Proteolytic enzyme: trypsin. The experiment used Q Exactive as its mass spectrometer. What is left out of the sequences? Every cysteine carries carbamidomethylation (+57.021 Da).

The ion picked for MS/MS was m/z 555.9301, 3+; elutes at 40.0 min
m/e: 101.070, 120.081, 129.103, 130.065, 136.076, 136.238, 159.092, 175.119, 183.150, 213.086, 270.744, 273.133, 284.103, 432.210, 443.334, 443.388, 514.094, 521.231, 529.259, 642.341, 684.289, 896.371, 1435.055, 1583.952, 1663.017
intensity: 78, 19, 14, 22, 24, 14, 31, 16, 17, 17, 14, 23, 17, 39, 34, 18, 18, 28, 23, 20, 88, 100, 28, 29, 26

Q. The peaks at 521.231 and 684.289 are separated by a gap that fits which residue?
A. Spacing 163.058 -> tyrosine (Y), residue mass 163.063.

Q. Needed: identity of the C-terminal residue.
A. Arginine, R.

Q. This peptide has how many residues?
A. Residues: 13.

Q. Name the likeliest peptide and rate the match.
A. KSSEPIQPDYWCR 0.99

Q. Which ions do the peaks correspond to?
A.
101.070,Q immonium
136.076,Y immonium
159.092,W immonium
175.119,y1
213.086,int. PD
432.210,b4
521.231,y3
529.259,b5
642.341,b6
684.289,y4
896.371,y6